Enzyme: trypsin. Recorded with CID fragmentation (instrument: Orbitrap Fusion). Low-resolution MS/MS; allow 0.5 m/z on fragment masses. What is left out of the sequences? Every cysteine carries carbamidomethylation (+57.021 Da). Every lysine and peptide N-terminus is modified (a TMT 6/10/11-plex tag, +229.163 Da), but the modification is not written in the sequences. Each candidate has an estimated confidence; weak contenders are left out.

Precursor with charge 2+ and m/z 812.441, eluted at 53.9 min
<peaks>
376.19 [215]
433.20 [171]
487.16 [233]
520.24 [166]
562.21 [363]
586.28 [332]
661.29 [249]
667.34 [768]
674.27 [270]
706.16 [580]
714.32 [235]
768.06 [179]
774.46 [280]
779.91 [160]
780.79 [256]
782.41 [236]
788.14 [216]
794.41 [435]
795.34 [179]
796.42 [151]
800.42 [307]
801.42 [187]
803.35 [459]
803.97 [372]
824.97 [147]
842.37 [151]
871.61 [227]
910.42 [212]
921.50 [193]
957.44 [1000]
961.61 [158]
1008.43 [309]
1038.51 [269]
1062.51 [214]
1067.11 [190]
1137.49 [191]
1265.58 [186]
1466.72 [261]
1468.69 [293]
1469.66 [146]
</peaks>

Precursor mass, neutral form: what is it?
Taking the proton mass 1.00728 off the m/z and then multiplying by 2 gives 1622.867 Da.

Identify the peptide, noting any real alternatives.
1) EQVQQDFSGK (0.99)

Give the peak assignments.
376.19 is y1, 433.20 is y2, 520.24 is y3, 667.34 is y4, 782.41 is y5, 910.42 is y6, 1038.51 is y7, 1137.49 is y8, 1265.58 is y9, 487.16 is b2, 586.28 is b3, 714.32 is b4, 842.37 is b5, 957.44 is b6, 803.35 is precursor-H2O++

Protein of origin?
Ankyrin-2 (ANK2, Q01484), residues 3747 to 3756.

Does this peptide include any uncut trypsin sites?
None present.

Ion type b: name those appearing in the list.
b2, b3, b4, b5 and b6.

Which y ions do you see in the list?
y1, y2, y3, y4, y5, y6, y7, y8 and y9.